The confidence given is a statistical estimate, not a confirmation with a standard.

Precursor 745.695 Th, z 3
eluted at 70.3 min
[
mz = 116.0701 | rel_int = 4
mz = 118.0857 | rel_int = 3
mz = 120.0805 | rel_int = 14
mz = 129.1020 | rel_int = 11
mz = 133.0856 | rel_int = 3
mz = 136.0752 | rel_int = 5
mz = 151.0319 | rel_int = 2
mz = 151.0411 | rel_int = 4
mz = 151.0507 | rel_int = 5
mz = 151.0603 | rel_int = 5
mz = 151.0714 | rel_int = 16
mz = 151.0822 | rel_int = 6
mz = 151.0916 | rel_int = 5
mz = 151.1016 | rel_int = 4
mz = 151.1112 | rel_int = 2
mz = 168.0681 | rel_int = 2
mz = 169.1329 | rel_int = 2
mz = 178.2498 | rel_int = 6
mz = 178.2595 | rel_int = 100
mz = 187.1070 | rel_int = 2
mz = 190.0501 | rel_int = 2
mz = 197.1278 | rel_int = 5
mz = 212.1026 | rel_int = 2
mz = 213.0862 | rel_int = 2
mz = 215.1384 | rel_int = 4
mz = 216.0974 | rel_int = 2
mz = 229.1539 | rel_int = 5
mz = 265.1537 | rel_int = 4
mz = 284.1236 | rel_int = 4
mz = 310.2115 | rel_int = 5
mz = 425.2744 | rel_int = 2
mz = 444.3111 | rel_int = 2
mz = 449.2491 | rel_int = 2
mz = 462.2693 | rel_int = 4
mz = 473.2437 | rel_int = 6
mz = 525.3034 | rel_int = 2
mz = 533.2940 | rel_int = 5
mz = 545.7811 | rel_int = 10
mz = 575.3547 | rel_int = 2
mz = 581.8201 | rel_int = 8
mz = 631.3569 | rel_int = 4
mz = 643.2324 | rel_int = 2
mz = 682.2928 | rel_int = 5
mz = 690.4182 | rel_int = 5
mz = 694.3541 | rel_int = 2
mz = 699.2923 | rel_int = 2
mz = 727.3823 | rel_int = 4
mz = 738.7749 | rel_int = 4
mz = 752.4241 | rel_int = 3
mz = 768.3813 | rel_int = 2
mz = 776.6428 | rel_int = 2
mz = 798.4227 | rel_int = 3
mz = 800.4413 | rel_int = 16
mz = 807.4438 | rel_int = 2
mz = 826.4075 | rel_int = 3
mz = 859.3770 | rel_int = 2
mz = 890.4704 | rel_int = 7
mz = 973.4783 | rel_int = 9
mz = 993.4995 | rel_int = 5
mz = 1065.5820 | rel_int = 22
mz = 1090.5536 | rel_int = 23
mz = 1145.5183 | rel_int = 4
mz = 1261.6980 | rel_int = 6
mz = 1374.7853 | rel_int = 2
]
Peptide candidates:
  NPDGFEKAASQPGELKDWFV (prob. 0.90)
Mods: none | Matched intensity: 18% | Backbone bonds with an ion: 7 of 19 | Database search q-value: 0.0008 | From protein: Carboxypeptidase E (CPE, P16870) | Precursor neutral mass: 2234.063 Da
Assignments: y1 = 118.0857 | y2 = 265.1537 | y5 = 694.3541 | y6 = 807.4438 | y8 = 993.4995 | y9 = 1090.5536 | y9(2+) = 545.7811 | b2 = 212.1026 | b11 = 1145.5183 | b6-NH3 = 643.2324 | b16-H2O(2+) = 826.4075 | immonium F = 120.0805

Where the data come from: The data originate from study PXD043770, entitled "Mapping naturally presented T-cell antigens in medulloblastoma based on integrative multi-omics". Origin (species): Homo sapiens. Digestion: none; peptides measured without protease treatment. Fragmentation by HCD; spectra measured on Orbitrap Fusion Lumos.